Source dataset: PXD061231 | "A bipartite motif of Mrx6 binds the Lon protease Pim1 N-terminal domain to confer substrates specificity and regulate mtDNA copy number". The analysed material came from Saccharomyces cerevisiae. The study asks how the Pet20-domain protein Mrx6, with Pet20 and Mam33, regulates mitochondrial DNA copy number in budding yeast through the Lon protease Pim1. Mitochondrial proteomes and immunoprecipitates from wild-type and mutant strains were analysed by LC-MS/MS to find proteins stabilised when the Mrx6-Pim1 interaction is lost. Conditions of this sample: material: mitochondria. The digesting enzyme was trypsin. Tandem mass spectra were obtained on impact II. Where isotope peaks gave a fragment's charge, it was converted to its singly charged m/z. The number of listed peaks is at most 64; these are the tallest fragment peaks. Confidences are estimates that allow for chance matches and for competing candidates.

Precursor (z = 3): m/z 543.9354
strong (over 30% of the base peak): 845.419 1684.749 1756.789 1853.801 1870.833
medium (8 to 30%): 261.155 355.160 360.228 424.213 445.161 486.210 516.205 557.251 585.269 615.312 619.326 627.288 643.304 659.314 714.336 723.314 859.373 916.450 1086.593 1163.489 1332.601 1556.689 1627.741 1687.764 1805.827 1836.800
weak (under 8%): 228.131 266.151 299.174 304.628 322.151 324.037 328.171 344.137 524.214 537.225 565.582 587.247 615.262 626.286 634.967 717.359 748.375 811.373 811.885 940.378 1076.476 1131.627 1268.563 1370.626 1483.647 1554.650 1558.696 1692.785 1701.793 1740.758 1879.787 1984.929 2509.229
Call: VVTNDNAAPEQMVNK [very high, 99%]
Mods: none
Elemental formula: C67H112N20O25S
Precursor mass error: +1.0 ppm
Share of listed intensity explained: 26%
Protein's organism: Saccharomyces cerevisiae
Order not shown by the fragments: V1-N6, Q11-M12, N14-K15
Peak annotations: 845.419 [y(7)]; 261.155 [y(2)]; 355.160 [int(PEQ)]; 714.336 [b(7)]; 615.312 [a(6)]; 619.326 [y(5)]; 643.304 [b(6)]; 585.269 [int(PEQMV)]; 916.450 [y(8)]; 360.228 [y(3)]; 748.375 [y(6)]; 626.286 [b(6)-17]